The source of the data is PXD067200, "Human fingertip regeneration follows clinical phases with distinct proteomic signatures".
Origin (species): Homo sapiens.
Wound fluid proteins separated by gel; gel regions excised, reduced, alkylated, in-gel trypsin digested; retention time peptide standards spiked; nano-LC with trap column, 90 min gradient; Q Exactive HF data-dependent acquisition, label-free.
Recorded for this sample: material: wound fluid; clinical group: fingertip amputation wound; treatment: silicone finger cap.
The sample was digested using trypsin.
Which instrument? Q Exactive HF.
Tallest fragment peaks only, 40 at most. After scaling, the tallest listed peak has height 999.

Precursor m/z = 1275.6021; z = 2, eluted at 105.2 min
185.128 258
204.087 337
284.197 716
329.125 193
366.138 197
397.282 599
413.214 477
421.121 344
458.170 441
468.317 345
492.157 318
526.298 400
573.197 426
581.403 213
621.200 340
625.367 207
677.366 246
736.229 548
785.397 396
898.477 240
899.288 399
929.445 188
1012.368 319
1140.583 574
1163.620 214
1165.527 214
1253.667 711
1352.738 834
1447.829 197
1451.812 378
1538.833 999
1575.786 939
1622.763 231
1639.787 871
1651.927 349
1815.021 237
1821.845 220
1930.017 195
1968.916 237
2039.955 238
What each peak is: 413.214 -> y3 +HEK | 526.298 -> y4 +L | 625.367 -> y5 +V | 785.397 -> y6 +C[+57.0215] | 898.477 -> y7 +L | 1140.583 -> y9 +NQ | 1253.667 -> y10 +L | 1352.738 -> y11 +V | 1451.812 -> y12 +V | 1538.833 -> y13 +S | 1651.927 -> y14 +L | 1930.017 -> y16 +DY | 421.121 -> b3 +M[+31.9898]PC[+57.0215] | 492.157 -> b4 +A | 621.200 -> b5 +E | 736.229 -> b6 +D | 899.288 -> b7 +Y | 1012.368 -> b8 +L | 329.125 -> int(PC[+57.0215]A) | 458.170 -> int(PC[+57.0215]AE) | 573.197 -> int(PC[+57.0215]AED)
Rank 1: M[+31.9898]PC[+57.0215]AEDYLSVVLNQLC[+57.0215]VLHEK 0.85
Modifications: dioxidation on M1, carbamidomethylation on C3 and carbamidomethylation on C16 | Bonds covered: 15 of 20 | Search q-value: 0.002 | Species: Homo sapiens | Neutral mass: 2549.190 Da | Stretches of unproven order: M1-C3, N13-Q14, H19-K21